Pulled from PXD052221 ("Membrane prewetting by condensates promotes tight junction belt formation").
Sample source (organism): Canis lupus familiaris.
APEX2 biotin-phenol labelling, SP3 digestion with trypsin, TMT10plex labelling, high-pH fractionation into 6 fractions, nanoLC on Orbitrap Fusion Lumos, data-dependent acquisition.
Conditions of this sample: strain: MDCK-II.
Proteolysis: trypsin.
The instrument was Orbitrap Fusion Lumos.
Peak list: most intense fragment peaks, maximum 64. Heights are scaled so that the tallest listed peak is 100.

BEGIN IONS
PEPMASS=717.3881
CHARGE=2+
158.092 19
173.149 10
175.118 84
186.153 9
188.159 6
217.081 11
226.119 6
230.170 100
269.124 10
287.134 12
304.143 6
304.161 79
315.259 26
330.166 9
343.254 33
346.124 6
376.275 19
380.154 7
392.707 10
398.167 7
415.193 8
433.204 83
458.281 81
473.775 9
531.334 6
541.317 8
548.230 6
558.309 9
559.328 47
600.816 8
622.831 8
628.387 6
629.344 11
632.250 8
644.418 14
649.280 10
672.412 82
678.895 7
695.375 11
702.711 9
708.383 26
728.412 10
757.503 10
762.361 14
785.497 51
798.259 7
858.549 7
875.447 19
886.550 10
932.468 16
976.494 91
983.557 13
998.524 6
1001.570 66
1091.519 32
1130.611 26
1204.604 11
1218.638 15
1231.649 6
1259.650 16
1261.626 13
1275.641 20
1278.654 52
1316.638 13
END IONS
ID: [TMT6plex]-LDTLLTDEER
Confidence: 99%
PTMs: a TMT 6/10/11-plex tag on the N-terminus
Calculated mass: 1432.7612 Da
Error: +0.3 ppm
Backbone bonds with an ion: 9 of 9
Measured neutral mass: 1432.762 Da
Marked peaks: y1-NH3 = 158.092, y1 = 175.118, internal DT = 217.081, cleaved tag = 230.170, y2-NH3 = 287.134, y2 = 304.161, a1 = 315.259, internal DTL = 330.166, b1 = 343.254, internal TDE = 346.124, y3-H2O = 415.193, y3 = 433.204, b2 = 458.281, a3 = 531.334, b3-H2O = 541.317, y4 = 548.230, b3 = 559.328, y5-NH3 = 632.250, a4 = 644.418, y5 = 649.280, b4 = 672.412, prec-H2O 2+ = 708.383, a5 = 757.503, y6 = 762.361, b5 = 785.497, a6 = 858.549, y7 = 875.447, b6 = 886.550, y8 = 976.494, b7-H2O = 983.557, b7 = 1001.570, y9 = 1091.519, b8 = 1130.611, b9 = 1259.650